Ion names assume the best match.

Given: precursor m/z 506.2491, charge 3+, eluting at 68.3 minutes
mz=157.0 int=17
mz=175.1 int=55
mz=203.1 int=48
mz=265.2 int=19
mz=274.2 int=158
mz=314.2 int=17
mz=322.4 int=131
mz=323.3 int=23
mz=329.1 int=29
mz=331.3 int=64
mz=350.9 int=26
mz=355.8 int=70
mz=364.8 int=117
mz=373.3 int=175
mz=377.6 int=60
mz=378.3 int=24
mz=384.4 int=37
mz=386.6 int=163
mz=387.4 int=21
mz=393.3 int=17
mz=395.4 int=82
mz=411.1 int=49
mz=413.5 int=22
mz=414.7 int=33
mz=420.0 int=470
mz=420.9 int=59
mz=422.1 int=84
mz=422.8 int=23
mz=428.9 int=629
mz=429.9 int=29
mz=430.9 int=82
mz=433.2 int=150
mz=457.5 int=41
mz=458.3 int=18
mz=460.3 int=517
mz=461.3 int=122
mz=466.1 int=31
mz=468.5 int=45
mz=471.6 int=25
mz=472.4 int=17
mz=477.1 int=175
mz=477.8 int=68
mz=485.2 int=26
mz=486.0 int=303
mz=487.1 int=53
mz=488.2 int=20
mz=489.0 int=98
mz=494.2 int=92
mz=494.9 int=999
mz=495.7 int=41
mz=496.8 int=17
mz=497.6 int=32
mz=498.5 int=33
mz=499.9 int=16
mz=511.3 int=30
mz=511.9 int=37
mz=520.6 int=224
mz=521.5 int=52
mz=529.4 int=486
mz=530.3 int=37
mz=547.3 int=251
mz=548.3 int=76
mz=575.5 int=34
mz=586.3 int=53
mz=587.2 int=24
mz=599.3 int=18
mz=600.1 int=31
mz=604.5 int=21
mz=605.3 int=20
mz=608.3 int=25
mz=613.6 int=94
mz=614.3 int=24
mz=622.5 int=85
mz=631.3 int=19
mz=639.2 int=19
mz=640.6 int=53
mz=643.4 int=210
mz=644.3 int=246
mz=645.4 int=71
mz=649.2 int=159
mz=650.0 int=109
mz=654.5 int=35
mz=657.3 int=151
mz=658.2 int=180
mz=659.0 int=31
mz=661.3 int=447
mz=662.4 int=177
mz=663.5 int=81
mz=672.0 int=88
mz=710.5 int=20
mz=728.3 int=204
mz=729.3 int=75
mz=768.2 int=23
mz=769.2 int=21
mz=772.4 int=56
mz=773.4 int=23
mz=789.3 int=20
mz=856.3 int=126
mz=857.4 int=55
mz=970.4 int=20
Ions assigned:
274.2 y2 +VR
460.3 y3 +W
547.3 y4 +S
661.3 y5 +N
395.4 y6++ +Q
430.9 y7++ +A
658.2 y11++
203.1 b2 +SD
586.3 b5 +FHV
657.3 b6 +A
329.1 b6++
728.3 b7 +A
364.8 b7++
856.3 b8 +Q
428.9 b8++
970.4 b9 +N
486.0 b9++
529.4 b10++ +S
622.5 b11++ +W
672.0 b12++ +V
643.4 y5-H2O
644.3 y5-NH3
420.0 b8-H2O++
461.3 y3 isotope
548.3 y4 isotope
587.2 b5 isotope
645.4 y5-NH3 isotope
662.4 y5 isotope
729.3 b7 isotope
857.4 b8 isotope
Possible identities:
1) SDFHVAAQNSWVR	99%
PTMs: none
Mass error: +2.4 ppm
Explained intensity: 55%
Bond coverage: 9 of 12

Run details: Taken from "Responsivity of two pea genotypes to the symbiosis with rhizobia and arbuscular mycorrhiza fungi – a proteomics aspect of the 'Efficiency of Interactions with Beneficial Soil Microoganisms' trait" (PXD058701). The sample comes from Lathyrus oleraceus. Recorded for this sample: strain: k-3358 (low responsive); material: root; treatment: non-inoculated control; time: 4 weeks growth; medium: non-sterile soil. Proteins were cut into peptides with trypsin. Peptides were fragmented with CID and the spectra were recorded on LTQ Orbitrap. Fragments were measured at unit resolution, so match them within 0.5 m/z.